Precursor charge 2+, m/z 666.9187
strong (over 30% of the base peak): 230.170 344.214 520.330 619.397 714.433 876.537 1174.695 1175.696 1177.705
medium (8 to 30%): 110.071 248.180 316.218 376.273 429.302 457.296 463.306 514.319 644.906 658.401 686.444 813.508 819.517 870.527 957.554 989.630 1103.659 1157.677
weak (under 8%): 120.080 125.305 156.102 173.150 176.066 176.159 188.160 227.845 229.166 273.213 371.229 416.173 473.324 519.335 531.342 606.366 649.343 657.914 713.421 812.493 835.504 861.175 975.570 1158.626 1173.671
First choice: [TMT6plex]-NLGK[Lactyl]VGSK[TMT6plex] (likely, 75%)
Annotation: 376.273 = y(1) | 463.306 = y(2) | 520.330 = y(3) | 619.397 = y(4) | 819.517 = y(5) | 876.537 = y(6) | 989.630 = y(7) | 344.214 = b(1) | 457.296 = b(2) | 514.319 = b(3) | 714.433 = b(4) | 813.508 = b(5) | 870.527 = b(6) | 957.554 = b(7) | 316.218 = a(1) | 429.302 = a(2) | 686.444 = a(4) | 657.914 = parent-H2O²⁺ | 658.401 = parent-NH3²⁺ | 371.229 = internal LGK[Lactyl] | 230.170 = whole tag

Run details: The sample analysed here came from Homo sapiens. Experimental condition: material: vitreous humor. Enzymatic digestion was performed using trypsin. The instrument was Orbitrap Exploris 480, and the fragmentation method was HCD.